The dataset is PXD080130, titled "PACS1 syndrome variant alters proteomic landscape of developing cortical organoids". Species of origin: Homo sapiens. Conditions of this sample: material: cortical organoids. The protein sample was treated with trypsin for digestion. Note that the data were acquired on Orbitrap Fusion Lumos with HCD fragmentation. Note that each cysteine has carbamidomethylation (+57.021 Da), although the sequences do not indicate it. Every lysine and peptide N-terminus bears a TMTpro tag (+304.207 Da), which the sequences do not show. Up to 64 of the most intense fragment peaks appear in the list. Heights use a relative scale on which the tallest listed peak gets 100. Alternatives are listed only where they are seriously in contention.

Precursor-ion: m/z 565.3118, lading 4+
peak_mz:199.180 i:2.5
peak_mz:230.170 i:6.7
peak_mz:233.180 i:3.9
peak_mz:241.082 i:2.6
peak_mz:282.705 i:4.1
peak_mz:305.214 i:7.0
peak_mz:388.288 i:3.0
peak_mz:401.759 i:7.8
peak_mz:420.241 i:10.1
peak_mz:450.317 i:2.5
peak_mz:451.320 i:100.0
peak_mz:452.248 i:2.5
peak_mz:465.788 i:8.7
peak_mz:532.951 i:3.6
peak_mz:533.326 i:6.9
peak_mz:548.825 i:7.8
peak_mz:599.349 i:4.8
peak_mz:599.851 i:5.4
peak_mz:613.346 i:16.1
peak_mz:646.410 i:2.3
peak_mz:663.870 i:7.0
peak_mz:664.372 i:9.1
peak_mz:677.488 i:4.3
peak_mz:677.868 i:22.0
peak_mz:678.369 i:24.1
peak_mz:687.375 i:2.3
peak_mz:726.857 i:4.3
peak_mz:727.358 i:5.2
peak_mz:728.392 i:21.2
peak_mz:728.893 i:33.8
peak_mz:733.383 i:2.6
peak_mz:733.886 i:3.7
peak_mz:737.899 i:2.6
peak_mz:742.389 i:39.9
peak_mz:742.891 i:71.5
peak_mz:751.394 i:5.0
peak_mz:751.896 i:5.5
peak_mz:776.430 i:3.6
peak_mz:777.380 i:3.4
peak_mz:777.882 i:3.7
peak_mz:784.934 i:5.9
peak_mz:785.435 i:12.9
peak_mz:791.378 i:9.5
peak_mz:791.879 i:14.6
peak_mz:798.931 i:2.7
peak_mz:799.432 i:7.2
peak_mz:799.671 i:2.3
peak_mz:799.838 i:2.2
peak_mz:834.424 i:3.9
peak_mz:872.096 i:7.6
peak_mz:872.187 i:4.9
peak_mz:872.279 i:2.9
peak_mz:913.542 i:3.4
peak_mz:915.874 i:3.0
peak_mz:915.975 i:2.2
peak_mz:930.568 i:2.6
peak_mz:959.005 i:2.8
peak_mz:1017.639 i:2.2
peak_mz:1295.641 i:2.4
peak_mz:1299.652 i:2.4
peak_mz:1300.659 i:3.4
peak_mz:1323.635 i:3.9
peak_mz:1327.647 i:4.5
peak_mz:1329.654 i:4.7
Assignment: DIIRQPS(+79.97)EEEIIK - 99%
Modified residues: phosphorylation on S7
Calculated monoisotopic mass: 2257.2216 Da
Explained intensity: 63%
Bond coverage: 9 of 12
Protein match: Astrocytic phosphoprotein PEA-15 (PEA15, Q15121)
Location: 110-122
Observed mass: 2257.218 Da
Stretches of unproven order: P6-E9
Fragment assignments: 451.320 -> y1, 742.891 -> b10-H3PO4 2+ M+1, 742.389 -> b10-H3PO4 2+, 678.369 -> b9-H3PO4 2+ M+1, 677.868 -> b9-H3PO4 2+, 613.346 -> b8-H3PO4 2+, 791.879 -> b10 2+ M+1, 420.241 -> b1, 791.378 -> b10 2+, 465.788 -> b5 2+, 401.759 -> b4 2+, 548.825 -> b7-H3PO4 2+, 305.214 -> cleaved tag, 533.326 -> b2, 727.358 -> b9 2+ M+1, 726.857 -> b9 2+, 677.488 -> y3, 282.705 -> y2 2+, 913.542 -> b5-NH3, 798.931 -> b11-H3PO4 2+, 930.568 -> b5, 646.410 -> b3